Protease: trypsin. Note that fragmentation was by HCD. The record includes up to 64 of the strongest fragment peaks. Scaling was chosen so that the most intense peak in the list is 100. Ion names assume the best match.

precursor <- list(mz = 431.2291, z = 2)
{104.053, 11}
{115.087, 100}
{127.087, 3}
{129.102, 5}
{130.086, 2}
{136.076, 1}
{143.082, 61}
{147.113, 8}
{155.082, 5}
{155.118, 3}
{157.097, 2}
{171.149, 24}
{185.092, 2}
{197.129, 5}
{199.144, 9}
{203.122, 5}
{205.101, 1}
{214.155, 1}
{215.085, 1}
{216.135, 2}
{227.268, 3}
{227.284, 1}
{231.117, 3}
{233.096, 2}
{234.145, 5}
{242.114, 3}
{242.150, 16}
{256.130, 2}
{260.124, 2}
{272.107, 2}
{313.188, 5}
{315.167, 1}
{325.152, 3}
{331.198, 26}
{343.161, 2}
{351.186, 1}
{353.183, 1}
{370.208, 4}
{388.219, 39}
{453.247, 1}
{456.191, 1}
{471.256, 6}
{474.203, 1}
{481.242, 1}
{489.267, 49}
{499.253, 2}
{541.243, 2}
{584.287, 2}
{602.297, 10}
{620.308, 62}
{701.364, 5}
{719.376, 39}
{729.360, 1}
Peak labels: 104.05 (imm. M), 115.09 (a1), 127.09 (int. GP-CO), 129.10 (y1-H2O), 130.09 (y1-NH3), 143.08 (b1), 147.11 (y1), 155.08 (int. GP), 157.10 (int. PS-CO), 185.09 (int. PS), 203.12 (int. VM-CO), 205.10 (int. MT-CO), 214.16 (a2), 215.09 (int. MT-H2O), 216.14 (y2-H2O), 231.12 (int. VM), 233.10 (int. MT), 234.15 (y2), 242.11 (int. GPS), 242.15 (b2), 256.13 (int. TGP), 313.19 (y3-H2O), 331.20 (y3), 343.16 (int. TGPS), 351.19 (y7-H2O++), 370.21 (y4-H2O), 388.22 (y4), 471.26 (y5-H2O), 489.27 (y5), 602.30 (y6-H2O), 620.31 (y6), 701.36 (y7-H2O), 719.38 (y7)
Best candidate: [Carbamyl]-VVMTGPSK - 90%
Error: +1.2 ppm | Share of listed intensity explained: 88% | Cleavages seen: 7 of 7 | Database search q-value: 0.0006 | Neutral mass: 860.444 Da